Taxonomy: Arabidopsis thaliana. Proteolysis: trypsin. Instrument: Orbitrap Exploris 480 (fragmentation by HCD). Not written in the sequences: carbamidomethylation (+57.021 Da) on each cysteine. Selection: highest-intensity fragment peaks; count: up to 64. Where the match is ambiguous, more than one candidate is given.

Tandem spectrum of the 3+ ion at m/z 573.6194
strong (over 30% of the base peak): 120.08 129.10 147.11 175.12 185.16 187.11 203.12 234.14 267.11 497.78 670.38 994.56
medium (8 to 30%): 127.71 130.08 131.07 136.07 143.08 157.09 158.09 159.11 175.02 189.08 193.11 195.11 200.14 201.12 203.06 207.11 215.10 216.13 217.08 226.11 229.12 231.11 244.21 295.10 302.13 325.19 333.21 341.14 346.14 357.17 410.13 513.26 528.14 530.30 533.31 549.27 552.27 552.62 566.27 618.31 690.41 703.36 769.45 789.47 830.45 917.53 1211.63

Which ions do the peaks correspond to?
y1 147.11, y2 234.14, y3 333.21, y6 670.38, y7 769.45, y9 994.56, y9^2+ 497.78, b2 295.10, b3 410.13, y1-18 129.10, y1-17 130.08, y2-18 216.13, b2-64 231.11, b3-64 346.14, a2 267.11, int. DVS 302.13, int. PQV 325.19, int. PQVHS 549.27, imm(F) 120.08

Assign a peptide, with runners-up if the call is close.
M[Oxidation]FDVSEPQVHSIVSK
How sure: 99%